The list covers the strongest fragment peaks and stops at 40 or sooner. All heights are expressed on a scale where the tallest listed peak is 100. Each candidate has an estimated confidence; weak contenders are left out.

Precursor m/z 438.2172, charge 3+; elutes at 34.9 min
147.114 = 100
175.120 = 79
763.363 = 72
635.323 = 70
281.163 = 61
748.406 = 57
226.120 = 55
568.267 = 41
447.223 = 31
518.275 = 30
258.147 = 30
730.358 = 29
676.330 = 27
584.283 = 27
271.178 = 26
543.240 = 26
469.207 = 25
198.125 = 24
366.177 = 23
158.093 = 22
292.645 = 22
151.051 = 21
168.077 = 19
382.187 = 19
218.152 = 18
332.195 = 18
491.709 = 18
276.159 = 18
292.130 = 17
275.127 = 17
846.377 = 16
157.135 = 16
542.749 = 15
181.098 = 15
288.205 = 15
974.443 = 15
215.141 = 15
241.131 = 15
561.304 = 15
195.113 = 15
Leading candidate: LPQQDFHDNAK - 0.99
Modified residues: none | Chemical formula: C57H85N17O19 | Precursor error: +6.9 ppm | Backbone bonds with an ion: 8 of 10 | Measured neutral mass: 1311.630 Da | Order not shown by the fragments: L1-Q3
Ion assignments:
147.114 = 100 = y1
175.120 = 79 = unassigned
763.363 = 72 = unassigned
635.323 = 70 = unassigned
281.163 = 61 = unassigned
748.406 = 57 = unassigned
226.120 = 55 = unassigned
568.267 = 41 = unassigned
447.223 = 31 = y4
518.275 = 30 = unassigned
258.147 = 30 = unassigned
730.358 = 29 = unassigned
676.330 = 27 = unassigned
584.283 = 27 = y5
271.178 = 26 = unassigned
543.240 = 26 = y9-NH3++
469.207 = 25 = internal PQQD
198.125 = 24 = unassigned
366.177 = 23 = y6++
158.093 = 22 = unassigned
292.645 = 22 = y5++
151.051 = 21 = unassigned
168.077 = 19 = unassigned
382.187 = 19 = unassigned
218.152 = 18 = y2
332.195 = 18 = y3
491.709 = 18 = unassigned
276.159 = 18 = unassigned
292.130 = 17 = unassigned
275.127 = 17 = unassigned
846.377 = 16 = y7
157.135 = 16 = unassigned
542.749 = 15 = y9-H2O++
181.098 = 15 = unassigned
288.205 = 15 = unassigned
974.443 = 15 = y8
215.141 = 15 = unassigned
241.131 = 15 = unassigned
561.304 = 15 = unassigned
195.113 = 15 = unassigned

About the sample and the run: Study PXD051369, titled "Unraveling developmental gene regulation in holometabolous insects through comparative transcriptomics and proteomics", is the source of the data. This sample is of Bombyx mori origin. Recorded for this sample: material: whole animal; time: egg, freshly laid (white); stage: egg. Proteins were digested with trypsin. Spectra from Orbitrap Exploris 480, fragmentation method HCD.